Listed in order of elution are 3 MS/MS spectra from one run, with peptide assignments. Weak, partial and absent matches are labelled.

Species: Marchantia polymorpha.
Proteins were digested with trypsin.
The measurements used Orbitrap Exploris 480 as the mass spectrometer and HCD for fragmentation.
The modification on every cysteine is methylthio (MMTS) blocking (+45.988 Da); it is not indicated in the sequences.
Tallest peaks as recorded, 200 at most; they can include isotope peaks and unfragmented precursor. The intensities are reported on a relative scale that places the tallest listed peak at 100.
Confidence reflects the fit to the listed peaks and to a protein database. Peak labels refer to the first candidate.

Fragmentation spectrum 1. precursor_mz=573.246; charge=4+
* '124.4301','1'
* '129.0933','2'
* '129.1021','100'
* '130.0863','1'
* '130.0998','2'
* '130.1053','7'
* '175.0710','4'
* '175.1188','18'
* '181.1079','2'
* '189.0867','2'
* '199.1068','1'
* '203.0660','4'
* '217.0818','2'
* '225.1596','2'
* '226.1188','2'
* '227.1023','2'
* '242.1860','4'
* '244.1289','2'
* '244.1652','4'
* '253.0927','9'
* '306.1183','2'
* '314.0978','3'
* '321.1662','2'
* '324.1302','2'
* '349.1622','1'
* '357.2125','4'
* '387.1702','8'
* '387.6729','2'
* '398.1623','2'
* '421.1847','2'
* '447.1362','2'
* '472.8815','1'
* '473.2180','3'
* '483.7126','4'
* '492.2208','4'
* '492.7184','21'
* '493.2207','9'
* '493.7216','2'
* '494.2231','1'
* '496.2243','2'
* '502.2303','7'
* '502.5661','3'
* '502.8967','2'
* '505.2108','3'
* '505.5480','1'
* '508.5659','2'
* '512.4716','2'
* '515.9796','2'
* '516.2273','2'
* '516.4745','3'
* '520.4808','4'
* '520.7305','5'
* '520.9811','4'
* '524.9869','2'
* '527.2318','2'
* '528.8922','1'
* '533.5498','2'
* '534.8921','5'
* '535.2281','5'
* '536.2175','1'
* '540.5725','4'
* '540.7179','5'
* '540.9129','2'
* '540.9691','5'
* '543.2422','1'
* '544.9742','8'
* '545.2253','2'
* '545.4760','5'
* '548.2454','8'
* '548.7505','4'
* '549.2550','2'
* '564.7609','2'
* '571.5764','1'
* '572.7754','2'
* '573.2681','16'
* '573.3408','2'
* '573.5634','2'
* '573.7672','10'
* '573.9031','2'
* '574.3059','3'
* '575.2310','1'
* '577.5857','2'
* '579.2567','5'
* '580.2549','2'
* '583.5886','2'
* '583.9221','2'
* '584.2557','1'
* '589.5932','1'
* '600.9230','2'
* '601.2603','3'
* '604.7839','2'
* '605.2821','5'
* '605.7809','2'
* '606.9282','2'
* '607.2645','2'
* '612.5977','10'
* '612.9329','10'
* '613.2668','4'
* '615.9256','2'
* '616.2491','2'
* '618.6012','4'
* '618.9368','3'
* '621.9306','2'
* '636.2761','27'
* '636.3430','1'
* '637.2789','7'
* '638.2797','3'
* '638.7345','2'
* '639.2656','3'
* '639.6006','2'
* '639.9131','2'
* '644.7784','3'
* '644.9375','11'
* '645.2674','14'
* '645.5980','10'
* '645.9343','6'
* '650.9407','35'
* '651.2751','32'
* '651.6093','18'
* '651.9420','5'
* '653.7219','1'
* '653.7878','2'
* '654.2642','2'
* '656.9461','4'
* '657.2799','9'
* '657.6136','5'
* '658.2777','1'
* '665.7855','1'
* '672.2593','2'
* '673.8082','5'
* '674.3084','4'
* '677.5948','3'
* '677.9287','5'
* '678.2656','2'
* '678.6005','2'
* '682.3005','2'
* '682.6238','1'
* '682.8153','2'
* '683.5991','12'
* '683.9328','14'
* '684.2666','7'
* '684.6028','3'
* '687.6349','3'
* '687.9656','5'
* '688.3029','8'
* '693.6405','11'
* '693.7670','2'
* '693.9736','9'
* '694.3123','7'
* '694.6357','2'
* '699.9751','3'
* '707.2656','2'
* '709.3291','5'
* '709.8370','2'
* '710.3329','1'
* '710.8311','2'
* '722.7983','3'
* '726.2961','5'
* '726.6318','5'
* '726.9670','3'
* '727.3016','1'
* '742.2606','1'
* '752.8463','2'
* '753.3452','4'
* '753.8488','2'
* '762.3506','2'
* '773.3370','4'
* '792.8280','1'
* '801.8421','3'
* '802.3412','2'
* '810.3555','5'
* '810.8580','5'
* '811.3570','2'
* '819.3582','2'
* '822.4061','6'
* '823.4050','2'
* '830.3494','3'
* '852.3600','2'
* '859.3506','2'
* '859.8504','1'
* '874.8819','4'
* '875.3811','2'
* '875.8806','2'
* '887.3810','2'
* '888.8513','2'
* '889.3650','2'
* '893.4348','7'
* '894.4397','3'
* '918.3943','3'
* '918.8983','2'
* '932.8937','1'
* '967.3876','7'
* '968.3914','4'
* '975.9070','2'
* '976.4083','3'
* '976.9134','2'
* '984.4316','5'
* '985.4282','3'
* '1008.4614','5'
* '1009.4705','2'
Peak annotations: y1 +R at 175.1188 | y3 +MD at 421.1847 | y4 +A at 492.2208 | y5 +S at 579.2567 | y6 +G at 636.2761 | y7 +H at 773.3370 | y7++ at 387.1702 | y8 +G at 830.3494 | y9 +G at 887.3810 | y10 +P at 984.4316 | y10++ at 492.7184 | y12++ +RS(ph) at 654.2642 | y13++ +H at 722.7983 | y15++ +SA at 801.8421 | y15+++ at 534.8921 | y16++ +D at 859.3506 | y17+++ +E at 616.2491 | y18++ +S at 967.3876 | y19+++ +D at 683.5991 | y20+++ +K at 726.2961 | y20++++ at 544.9742 | b2 +IK at 242.1860 | b3 +D at 357.2125 | b6 +SED at 688.3029 | y11-H3PO4++ at 527.2318 | y12-H3PO4++ at 605.2821 | y13-H3PO4++ at 673.8082 | y14-H3PO4++ at 709.3291 | y15-H3PO4++ at 752.8463 | y15-H2O++ at 792.8280 | y16-H3PO4++ at 810.3555 | y17-H3PO4++ at 874.8819 | y18-H3PO4++ at 918.3943 | y19-H3PO4++ at 975.9070 | b2-NH3 at 225.1596 | b9-NH3++ at 483.7126 | b11-H3PO4++ at 604.7839 | b11-H2O++ at 644.7784 | internal PGGH at 349.1622 | internal DSED at 447.1362 | y7++ M+1 at 387.6729 | y10++ M+1 at 493.2207 | y10++ M+2 at 493.7216 | y10++ M+3 at 494.2231 | y15+++ M+1 at 535.2281 | y20++++ M+1 at 545.2253 | y5 M+1 at 580.2549 | y12-H3PO4++ M+1 at 605.7809 | y6 M+1 at 637.2789 | y6 M+2 at 638.2797 | y13-H3PO4++ M+1 at 674.3084 | y19+++ M+1 at 683.9328 | y19+++ M+2 at 684.2666 | y19+++ M+3 at 684.6028 | y14-H3PO4++ M+1 at 709.8370 | y14-H3PO4++ M+2 at 710.3329 | y14-H3PO4++ M+3 at 710.8311 | y20+++ M+1 at 726.6318 | y20+++ M+2 at 726.9670 | y20+++ M+3 at 727.3016 | y15-H3PO4++ M+1 at 753.3452 | y15-H3PO4++ M+2 at 753.8488 | y15++ M+1 at 802.3412 | y16-H3PO4++ M+1 at 810.8580 | y16-H3PO4++ M+2 at 811.3570 | y16++ M+1 at 859.8504 | y17-H3PO4++ M+1 at 875.3811 | y17-H3PO4++ M+2 at 875.8806 | y18-H3PO4++ M+1 at 918.8983 | y19-H3PO4++ M+1 at 976.4083 | y19-H3PO4++ M+2 at 976.9134 | y10 M+1 at 985.4282
Proposed peptides: {"IKDSEDSAHRS(ph)PGGHGSAMDR": "fairly confident"}

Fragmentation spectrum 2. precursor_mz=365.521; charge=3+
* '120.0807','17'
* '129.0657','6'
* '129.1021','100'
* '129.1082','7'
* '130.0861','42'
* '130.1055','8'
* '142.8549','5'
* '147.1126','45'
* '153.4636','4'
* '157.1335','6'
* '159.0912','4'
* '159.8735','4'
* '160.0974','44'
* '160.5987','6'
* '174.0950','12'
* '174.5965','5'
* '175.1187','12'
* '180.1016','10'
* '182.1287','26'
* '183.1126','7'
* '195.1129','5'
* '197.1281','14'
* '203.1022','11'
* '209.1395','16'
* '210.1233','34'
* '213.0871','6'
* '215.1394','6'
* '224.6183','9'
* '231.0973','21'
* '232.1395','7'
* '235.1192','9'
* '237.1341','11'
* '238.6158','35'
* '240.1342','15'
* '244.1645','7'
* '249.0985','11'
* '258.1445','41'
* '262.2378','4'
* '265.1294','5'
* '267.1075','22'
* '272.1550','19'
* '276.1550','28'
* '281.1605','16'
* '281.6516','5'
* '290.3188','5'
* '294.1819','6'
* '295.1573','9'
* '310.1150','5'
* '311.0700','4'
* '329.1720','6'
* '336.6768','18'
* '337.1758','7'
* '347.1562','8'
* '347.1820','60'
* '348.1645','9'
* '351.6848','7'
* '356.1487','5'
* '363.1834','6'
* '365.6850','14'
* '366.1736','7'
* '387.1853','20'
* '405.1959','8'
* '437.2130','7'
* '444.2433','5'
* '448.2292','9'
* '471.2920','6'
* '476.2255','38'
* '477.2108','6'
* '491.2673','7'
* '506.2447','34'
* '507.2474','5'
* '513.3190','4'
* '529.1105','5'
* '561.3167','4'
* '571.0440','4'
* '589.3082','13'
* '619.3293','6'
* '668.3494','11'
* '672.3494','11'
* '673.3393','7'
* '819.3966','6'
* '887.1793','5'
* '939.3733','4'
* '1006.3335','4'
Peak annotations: y1 +K at 147.1126 | y2 +E at 276.1550 | y3 +E at 405.1959 | y3++ at 203.1022 | y4 +T at 506.2447 | y5 +L at 619.3293 | b4 at 476.2255 | b4++ at 238.6158 | b5 +L at 589.3082 | b5++ at 295.1573 | b7 +TE at 819.3966 | y1-H2O at 129.1021 | y1-NH3 at 130.0861 | y2-H2O at 258.1445 | y3-H2O at 387.1853 | b2-H2O at 210.1233 | b3-H2O at 347.1820 | b3-NH3 at 348.1645 | b3-H2O++ at 174.0950 | b6-H2O at 672.3494 | b6-H2O++ at 336.6768 | a4 at 448.2292 | a5 at 561.3167 | internal LT-H2O at 197.1281 | internal VH-CO at 209.1395 | internal TE-H2O at 213.0871 | internal LT at 215.1394 | internal TE at 231.0973 | internal VH at 237.1341 | internal HE(-h2o) at 249.0985 | y1-H2O M+1 at 130.1055 | b3-H2O++ M+1 at 174.5965 | b6-H2O++ M+1 at 337.1758 | y4 M+1 at 507.2474
Proposed peptides: {"QVHE(-h2o)LTEEK": "leaning"}

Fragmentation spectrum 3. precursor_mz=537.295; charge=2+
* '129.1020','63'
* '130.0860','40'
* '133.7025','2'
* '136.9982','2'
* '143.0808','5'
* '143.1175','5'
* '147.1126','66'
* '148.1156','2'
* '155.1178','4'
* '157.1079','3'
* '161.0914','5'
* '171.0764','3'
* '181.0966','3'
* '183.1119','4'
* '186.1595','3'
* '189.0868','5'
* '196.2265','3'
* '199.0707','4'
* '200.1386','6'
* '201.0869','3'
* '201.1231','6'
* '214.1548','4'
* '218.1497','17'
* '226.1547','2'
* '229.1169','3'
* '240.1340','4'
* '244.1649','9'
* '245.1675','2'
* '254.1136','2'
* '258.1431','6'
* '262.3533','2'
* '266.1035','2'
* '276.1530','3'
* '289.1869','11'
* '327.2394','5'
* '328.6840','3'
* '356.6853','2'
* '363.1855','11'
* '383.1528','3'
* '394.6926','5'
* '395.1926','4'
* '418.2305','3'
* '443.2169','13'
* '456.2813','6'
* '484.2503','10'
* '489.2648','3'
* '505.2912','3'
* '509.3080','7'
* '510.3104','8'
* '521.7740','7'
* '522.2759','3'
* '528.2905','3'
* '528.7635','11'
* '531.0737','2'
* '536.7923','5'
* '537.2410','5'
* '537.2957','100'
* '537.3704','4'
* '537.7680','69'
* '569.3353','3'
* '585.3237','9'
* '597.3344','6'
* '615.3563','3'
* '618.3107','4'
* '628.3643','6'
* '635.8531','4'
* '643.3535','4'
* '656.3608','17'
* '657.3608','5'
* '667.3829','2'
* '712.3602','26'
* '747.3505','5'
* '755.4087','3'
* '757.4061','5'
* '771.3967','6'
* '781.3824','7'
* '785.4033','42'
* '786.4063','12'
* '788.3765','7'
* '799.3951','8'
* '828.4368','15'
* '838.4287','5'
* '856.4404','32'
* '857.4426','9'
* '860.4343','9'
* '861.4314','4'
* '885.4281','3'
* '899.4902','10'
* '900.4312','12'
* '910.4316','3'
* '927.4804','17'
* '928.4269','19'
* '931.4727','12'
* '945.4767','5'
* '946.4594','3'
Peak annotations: y1 +K at 147.1126 | y2 +A at 218.1497 | y3 +A at 289.1869 | y4 +E at 418.2305 | y5 +A at 489.2648 | y6 +E at 618.3107 | y7 +E at 747.3505 | y8 +L at 860.4343 | y9 +A at 931.4727 | b2 +K(me)A at 214.1548 | b3 +L at 327.2394 | b4 +E at 456.2813 | b5 +E at 585.3237 | b6 +A at 656.3608 | b6++ at 328.6840 | b7 +E at 785.4033 | b8 +A at 856.4404 | b9 +A at 927.4804 | y1-H2O at 129.1020 | y1-NH3 at 130.0860 | y2-H2O at 200.1386 | y2-NH3 at 201.1231 | b8-H2O at 838.4287 | a2 at 186.1595 | a6 at 628.3643 | a7 at 757.4061 | p-H2O++ at 528.2905 | p++ at 537.2957 | internal AA at 143.0808 | internal EA at 201.0869 | internal ALEE at 443.2169 | y1 M+1 at 148.1156 | b6 M+1 at 657.3608 | b7 M+1 at 786.4063 | b8 M+1 at 857.4426 | y8 M+1 at 861.4314
Proposed peptides: {"K(me)ALEEAEAAK": "fairly confident"}